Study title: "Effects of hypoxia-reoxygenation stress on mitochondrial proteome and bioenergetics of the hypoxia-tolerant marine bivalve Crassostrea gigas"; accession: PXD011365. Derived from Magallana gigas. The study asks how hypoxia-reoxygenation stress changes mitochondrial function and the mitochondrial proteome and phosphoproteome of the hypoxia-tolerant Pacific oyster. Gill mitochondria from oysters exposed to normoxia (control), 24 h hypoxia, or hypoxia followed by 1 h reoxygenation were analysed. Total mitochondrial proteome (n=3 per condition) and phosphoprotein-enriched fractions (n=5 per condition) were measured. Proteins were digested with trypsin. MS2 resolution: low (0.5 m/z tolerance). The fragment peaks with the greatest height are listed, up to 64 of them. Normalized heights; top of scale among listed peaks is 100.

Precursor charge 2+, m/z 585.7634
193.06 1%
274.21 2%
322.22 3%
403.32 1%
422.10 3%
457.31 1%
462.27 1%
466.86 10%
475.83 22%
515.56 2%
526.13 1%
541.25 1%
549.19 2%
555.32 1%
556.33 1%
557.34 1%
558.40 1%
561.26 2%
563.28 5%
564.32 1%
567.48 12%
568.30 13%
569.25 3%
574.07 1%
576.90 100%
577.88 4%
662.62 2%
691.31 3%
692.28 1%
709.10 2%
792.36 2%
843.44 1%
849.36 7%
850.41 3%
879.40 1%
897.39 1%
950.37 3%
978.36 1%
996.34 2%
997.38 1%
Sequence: GYTGTQC[Carbamidomethyl]EVR (high, 99%)
Mods: carbamidomethylation on C7
Formula: C47H75N15O18S
Theoretical neutral mass: 1169.5135 Da
Backbone bonds with an ion: 6 of 9
Interpreted peaks:
193.06 1% "?"
274.21 2% "y2"
322.22 3% "b3"
403.32 1% "?"
422.10 3% "?"
457.31 1% "?"
462.27 1% "?"
466.86 10% "y8-H2O++"
475.83 22% "y8++"
515.56 2% "?"
526.13 1% "?"
541.25 1% "?"
549.19 2% "?"
555.32 1% "?"
556.33 1% "?"
557.34 1% "?"
558.40 1% "?"
561.26 2% "?"
563.28 5% "y4"
564.32 1% "y4 iso1"
567.48 12% "?"
568.30 13% "?"
569.25 3% "?"
574.07 1% "?"
576.90 100% "parent-H2O++"
577.88 4% "?"
662.62 2% "?"
691.31 3% "y5"
692.28 1% "y5 iso1"
709.10 2% "?"
792.36 2% "y6"
843.44 1% "?"
849.36 7% "y7"
850.41 3% "y7 iso1"
879.40 1% "?"
897.39 1% "?"
950.37 3% "y8"
978.36 1% "?"
996.34 2% "?"
997.38 1% "?"